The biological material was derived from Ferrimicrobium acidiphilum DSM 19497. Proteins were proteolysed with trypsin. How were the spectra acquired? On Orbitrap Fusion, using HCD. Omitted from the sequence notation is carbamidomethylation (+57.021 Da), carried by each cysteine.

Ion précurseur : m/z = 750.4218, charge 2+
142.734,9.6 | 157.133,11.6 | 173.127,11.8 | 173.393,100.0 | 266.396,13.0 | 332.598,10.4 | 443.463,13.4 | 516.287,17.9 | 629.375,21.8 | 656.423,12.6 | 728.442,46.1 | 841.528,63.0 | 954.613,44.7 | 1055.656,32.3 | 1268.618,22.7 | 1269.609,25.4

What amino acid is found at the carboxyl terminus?
Arginine (R)

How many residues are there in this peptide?
Number of residues: 13.

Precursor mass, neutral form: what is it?
Take the m/z, subtract 1.00728, multiply what remains by 2, and you get 1498.829 Da.

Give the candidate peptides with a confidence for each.
AMNQTIIVLVNQR, firm, 99%

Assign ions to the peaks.
y4 = 516.29, y5 = 629.38, y6 = 728.44, y7 = 841.53, y8 = 954.61, y9 = 1055.66

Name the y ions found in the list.
y4, y5, y6, y7, y8 and y9.

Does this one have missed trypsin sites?
None were missed.

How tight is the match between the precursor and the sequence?
The expected m/z is 750.4218, making the error 0.0 ppm.

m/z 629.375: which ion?
For m/z 629.375, the assignment is y5: the last 5 residues (LVNQR), charge 1+.